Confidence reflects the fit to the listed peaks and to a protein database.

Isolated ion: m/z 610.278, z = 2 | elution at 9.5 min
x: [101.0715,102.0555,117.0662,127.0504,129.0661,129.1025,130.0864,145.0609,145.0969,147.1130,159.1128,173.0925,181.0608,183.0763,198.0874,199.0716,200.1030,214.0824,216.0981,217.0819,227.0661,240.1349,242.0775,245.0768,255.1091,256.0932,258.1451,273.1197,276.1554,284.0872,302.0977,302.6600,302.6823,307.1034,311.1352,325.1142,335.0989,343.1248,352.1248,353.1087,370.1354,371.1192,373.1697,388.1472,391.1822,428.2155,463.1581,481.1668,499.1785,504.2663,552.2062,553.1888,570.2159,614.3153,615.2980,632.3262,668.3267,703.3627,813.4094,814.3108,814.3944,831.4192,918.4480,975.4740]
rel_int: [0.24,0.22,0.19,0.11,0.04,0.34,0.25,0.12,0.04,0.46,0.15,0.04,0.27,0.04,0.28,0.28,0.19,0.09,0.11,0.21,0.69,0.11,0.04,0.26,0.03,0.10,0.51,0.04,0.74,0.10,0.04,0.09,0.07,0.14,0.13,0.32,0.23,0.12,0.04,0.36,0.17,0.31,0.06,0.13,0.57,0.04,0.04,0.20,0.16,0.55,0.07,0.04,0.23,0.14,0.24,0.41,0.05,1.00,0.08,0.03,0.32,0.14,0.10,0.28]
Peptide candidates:
#1 EDGSQAQLDEK	confident, 99%
Theoretical neutral mass: 1218.5364 Da
Explained intensity: 75%
Cleavages seen: 9 of 10
Residues the ladder does not order: E1-D2
Fragment matches: y6 (703.3627), y2 (276.1554), b2-H2O (227.0661), y3 (391.1822), y4 (504.2663), y2-H2O (258.1451), y1 (147.1130), y5 (632.3262), y1-H2O (129.1025), y7-NH3 (814.3944), b4-H2O (371.1192), y9 (975.4740), internal-SQ-H2O (198.0874), b2 (245.0768), y1-NH3 (130.0864), y5-NH3 (615.2980), imm(Q) (101.0715), b6-H2O (570.2159), a1 (102.0555), a2 (217.0819), internal-QA (200.1030), internal-GS-CO (117.0662), b5-H2O (499.1785), y5-H2O (614.3153), y7 (831.4192), internal-DGSQ (388.1472), internal-GS (145.0609), internal-SQ (216.0981), internal-GS-H2O (127.0504), b3-H2O (284.0872), y8 (918.4480), y7-H2O (813.4094), y3-H2O (373.1697), b3 (302.0977), internal-AQLD (428.2155), internal-GSQ (273.1197), internal-GSQ-H2O (255.1091)

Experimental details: Methodological study of metaproteomics on mouse faeces, assessing sample preparation (with or without low speed centrifugation to remove debris) and data analysis strategies such as metagenome-derived versus single-organism databases and one- versus two-step searches. Metaproteome results are compared with metagenome taxonomy and function. Faecal microbial cells extracted in phosphate/Tween buffer, SDS lysis with bead beating, acetone/methanol precipitation, LysC/trypsin digestion, C18 StageTips; EASY-nLC 1200 with 20 cm C18 column, 113 min gradient, Q Exactive HF top-12 DDA with HCD. Recorded for this sample: organism: mouse gut metagenome; material: faeces. Digested with trypsin. Instrument used: Q Exactive HF. Fragmentation used: HCD.